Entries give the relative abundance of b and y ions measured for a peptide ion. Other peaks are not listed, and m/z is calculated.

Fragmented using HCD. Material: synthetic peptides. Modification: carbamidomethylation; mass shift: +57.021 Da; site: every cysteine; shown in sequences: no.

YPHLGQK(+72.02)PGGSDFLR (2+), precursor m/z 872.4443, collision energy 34
175.119 : 25.02 y1
261.123 : 4.03 b2
288.203 : 3.97 y2
398.182 : 32.03 b3
435.271 : 27.95 y3
511.266 : 7.46 b4
550.298 : 2.92 y4
568.288 : 2.71 b5
694.352 : 2.59 y6
696.346 : 4.88 b6
742.386 : 42.21 y13^2
751.373 : 5.46 y7
790.913 : 11.28 y14^2
848.426 : 82.81 y8
896.462 : 6.93 b7
1048.542 : 18.01 y9
1050.537 : 3.77 b9
1176.601 : 8.30 y10
1233.622 : 100.00 y11
1346.706 : 47.14 y12
1483.765 : 15.28 y13
1580.818 : 1.89 y14

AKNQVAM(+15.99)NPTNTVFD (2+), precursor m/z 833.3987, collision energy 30
200.139 : 20.00 b2
281.113 : 100.00 y2
314.182 : 6.00 b3
380.182 : 6.00 y3
437.216 : 3.00 b8^2
442.241 : 11.00 b4
481.229 : 6.00 y4
536.266 : 8.00 b10^2
541.309 : 37.01 b5
593.288 : 14.00 b11^2
612.346 : 13.00 b6
643.812 : 62.99 b12^2
693.346 : 11.00 b13^2
759.382 : 20.00 b7
766.880 : 3.00 b14^2
793.373 : 16.00 y7
873.425 : 38.99 b8
907.416 : 4.00 y8
970.477 : 4.00 b9
1071.525 : 15.00 b10
1125.488 : 2.00 y10
1185.568 : 12.00 b11
1286.616 : 10.00 b12
1385.684 : 16.00 b13

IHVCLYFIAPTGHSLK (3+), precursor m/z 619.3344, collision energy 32
147.113 : 4.00 y1
251.150 : 12.00 b2
260.197 : 3.00 y2
347.229 : 3.00 y3
350.219 : 8.00 b3
370.208 : 43.99 y7^2
393.702 : 5.00 b6^2
405.727 : 14.00 y8^2
467.236 : 4.00 b7^2
484.288 : 2.00 y4
510.249 : 13.00 b4
541.309 : 13.00 y5
623.333 : 32.01 b5
642.357 : 15.00 y6
739.410 : 100.00 y7
786.397 : 52.00 b6
810.447 : 48.00 y8
923.531 : 18.99 y9
933.465 : 73.00 b7
1046.549 : 11.00 b8
1070.599 : 4.00 y10
1117.586 : 7.00 b9

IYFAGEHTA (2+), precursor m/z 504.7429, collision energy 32
191.103 : 2.00 y2
277.155 : 49.00 b2
328.162 : 40.99 y3
424.223 : 6.00 b3
457.204 : 3.00 y4
514.226 : 48.00 y5
585.263 : 47.00 y6
732.331 : 100.00 y7
895.394 : 37.01 y8

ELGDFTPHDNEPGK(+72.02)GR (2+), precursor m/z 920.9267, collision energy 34
175.119 : 27.91 y1
232.140 : 6.58 y2
243.134 : 4.24 b2
489.278 : 3.56 y4
541.255 : 26.83 y9^2
586.331 : 44.73 y5
589.781 : 31.05 y10^2
715.373 : 4.59 y6
799.863 : 4.73 y14^2
829.416 : 28.59 y7
856.405 : 4.67 y15^2
944.443 : 30.52 y8
1081.502 : 16.42 y9
1126.480 : 4.42 b10
1178.555 : 100.00 y10
1279.603 : 12.14 y11
1426.671 : 3.63 y12
1598.719 : 6.72 y14